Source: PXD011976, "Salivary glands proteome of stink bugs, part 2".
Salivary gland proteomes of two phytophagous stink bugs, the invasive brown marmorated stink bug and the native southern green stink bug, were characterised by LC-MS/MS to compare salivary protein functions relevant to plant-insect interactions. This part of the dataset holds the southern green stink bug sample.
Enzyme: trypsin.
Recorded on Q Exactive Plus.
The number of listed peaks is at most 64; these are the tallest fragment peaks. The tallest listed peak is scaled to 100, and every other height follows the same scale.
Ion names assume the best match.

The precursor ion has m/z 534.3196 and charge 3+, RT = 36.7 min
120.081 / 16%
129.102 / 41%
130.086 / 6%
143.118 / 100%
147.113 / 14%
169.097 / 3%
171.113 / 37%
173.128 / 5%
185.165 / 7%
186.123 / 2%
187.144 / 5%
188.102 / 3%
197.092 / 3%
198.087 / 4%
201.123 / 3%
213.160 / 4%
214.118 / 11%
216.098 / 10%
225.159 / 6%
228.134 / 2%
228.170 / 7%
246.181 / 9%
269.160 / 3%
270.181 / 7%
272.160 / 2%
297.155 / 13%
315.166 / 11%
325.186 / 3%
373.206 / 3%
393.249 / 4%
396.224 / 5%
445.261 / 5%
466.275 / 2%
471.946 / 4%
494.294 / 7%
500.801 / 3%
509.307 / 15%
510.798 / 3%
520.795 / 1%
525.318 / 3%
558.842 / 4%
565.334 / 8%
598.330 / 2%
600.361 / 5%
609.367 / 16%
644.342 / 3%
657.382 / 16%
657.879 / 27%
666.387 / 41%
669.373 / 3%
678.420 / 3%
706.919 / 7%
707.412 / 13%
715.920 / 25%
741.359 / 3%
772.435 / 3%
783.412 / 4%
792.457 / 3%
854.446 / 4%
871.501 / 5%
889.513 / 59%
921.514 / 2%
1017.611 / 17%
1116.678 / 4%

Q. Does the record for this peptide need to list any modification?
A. The answer is no.

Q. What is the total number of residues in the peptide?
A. Length: 15 residues.

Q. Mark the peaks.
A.
| m/z | ion |
|---|---|
| 147.11 | y1 |
| 246.18 | y2 |
| 393.25 | y3 |
| 494.29 | y4 |
| 565.33 | y5 |
| 678.42 | y6 |
| 792.46 | y7 |
| 889.51 | y8 |
| 445.26 | y8++ |
| 1017.61 | y9 |
| 509.31 | y9++ |
| 1116.68 | y10 |
| 558.84 | y10++ |
| 609.37 | y11++ |
| 666.39 | y12++ |
| 715.92 | y13++ |
| 171.11 | b2 |
| 270.18 | b3 |
| 129.10 | y1-H2O |
| 130.09 | y1-NH3 |
| 228.17 | y2-H2O |
| 871.50 | y8-H2O |
| 600.36 | y11-H2O++ |
| 657.38 | y12-H2O++ |
| 657.88 | y12-NH3++ |
| 706.92 | y13-H2O++ |
| 707.41 | y13-NH3++ |
| 143.12 | a2 |
| 173.13 | int TV-CO |
| 185.17 | int IV-CO |
| 186.12 | int VN-CO |
| 188.10 | int NT-CO |
| 198.09 | int NT-H2O |
| 201.12 | int TV |
| 213.16 | int IV |
| 214.12 | int VN |
| 216.10 | int NT |
| 228.13 | int NL |
| 297.16 | int VNT-H2O |
| 315.17 | int VNT |
| 325.19 | int PNL |
| 396.22 | int PNLA |
| 644.34 | int PNLATF |
| 120.08 | imm. F |

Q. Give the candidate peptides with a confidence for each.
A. GIVNTVKPNLATFVK [99%]